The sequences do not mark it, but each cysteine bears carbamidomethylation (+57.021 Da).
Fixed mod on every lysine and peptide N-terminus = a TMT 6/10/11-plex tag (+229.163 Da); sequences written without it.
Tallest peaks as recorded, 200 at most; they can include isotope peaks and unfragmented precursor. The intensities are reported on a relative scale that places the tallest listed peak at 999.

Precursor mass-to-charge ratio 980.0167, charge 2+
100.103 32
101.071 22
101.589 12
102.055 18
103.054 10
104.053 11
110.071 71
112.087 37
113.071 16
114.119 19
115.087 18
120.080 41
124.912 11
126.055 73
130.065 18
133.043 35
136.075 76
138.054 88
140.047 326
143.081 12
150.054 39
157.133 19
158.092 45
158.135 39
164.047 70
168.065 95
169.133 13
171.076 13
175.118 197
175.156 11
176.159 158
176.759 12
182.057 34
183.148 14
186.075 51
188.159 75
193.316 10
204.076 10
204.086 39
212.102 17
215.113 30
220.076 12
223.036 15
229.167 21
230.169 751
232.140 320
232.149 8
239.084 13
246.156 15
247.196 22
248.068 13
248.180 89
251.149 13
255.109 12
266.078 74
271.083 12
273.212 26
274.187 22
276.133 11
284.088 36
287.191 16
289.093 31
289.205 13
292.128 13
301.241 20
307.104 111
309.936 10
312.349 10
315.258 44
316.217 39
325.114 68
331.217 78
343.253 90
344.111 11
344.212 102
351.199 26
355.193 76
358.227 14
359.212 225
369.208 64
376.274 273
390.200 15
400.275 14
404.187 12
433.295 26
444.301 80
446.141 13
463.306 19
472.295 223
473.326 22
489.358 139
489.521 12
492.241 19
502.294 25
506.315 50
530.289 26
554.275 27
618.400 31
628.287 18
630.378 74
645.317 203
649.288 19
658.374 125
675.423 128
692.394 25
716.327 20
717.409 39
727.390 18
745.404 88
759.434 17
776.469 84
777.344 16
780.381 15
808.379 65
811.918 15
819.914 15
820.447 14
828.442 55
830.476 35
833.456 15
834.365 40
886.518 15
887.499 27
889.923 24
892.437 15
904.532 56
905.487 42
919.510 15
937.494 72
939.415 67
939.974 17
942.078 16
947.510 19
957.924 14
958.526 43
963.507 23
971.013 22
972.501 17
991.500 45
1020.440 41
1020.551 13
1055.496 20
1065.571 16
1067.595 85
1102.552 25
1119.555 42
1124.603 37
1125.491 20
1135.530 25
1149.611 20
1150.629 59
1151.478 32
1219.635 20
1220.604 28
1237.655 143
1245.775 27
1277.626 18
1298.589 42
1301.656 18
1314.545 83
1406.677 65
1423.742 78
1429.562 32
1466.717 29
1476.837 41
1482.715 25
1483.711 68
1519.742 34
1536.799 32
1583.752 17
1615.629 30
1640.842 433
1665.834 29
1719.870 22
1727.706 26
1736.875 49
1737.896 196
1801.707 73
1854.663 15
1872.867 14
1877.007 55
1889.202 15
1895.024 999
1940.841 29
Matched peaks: y1 +K (376.274); y2 +L (489.358); y3 +E (618.400); y4 +G (675.423); y5 +T (776.469); y6 +Q (904.532); y7 +Y (1067.595); y9 +SM[Oxidation] (1301.656); b1 +E (359.212); b2 +L (472.295); b3 +W (658.374); b4 +S (745.404); b5 +M[Oxidation] (892.437); b6 +Y (1055.496); b11 (1583.752); y6-H2O (886.518); y6-NH3 (887.499); y8-CH4SO (1150.629); y9-CH4SO (1237.655); y10-CH4SO (1423.742); b4-H2O (727.390); b5-CH4SO (828.442); b6-CH4SO (991.500); b7-CH4SO (1119.555); b8-CH4SO (1220.604); b9-CH4SO (1277.626); b10-CH4SO (1406.677); a1 (331.217); a2 (444.301); a3 (630.378); a4 (717.409); precursor-H2O++ (971.013); immonium Q (101.071); immonium E (102.055); immonium M (104.053); immonium Y (136.075); whole tag (230.169)
Sequence: ELWSM[Oxidation]YQTGELK
Posterior probability: 99%
Other possibilities: -
Modified residues: oxidation on M5; Elemental formula: C83[13C]8H141N17[15N]2O26S; Matched intensity: 32%; Bonds covered: 11 of 11; Neutral mass: 1958.019 Da

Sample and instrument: The origin of the sample is Nematostella vectensis. Sample conditions: material: decellularized mesoglea (extracellular matrix). The digesting enzyme was trypsin. MS instrument: Q Exactive.